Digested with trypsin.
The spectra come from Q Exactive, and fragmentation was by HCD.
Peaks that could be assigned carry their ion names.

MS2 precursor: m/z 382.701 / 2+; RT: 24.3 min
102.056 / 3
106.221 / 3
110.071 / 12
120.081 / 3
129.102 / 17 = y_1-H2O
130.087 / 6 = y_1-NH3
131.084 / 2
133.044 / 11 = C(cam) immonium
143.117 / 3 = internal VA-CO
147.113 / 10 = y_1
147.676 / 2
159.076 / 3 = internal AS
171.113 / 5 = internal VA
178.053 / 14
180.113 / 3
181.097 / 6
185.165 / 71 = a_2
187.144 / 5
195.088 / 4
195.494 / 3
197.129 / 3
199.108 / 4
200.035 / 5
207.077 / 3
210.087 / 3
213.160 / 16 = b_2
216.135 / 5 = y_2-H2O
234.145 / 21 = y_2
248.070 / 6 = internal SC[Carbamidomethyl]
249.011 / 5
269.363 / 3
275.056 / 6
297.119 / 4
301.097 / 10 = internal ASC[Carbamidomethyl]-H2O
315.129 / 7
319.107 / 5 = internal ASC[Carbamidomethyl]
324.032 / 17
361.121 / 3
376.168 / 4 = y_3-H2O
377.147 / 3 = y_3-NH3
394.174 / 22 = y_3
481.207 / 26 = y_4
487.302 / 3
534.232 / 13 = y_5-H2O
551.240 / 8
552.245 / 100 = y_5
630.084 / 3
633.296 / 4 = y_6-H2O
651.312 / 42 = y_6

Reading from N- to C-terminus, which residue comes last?
Lysine, written K.

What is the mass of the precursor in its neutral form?
In daltons, 763.387, from (m/z − 1.00728) × 2.

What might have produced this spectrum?
IVASC[Carbamidomethyl]SK 0.99

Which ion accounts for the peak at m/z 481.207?
Ion y_4 is the peak at m/z 481.207: the last 4 residues (SCSK), charge 1+.

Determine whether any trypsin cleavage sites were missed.
No, none.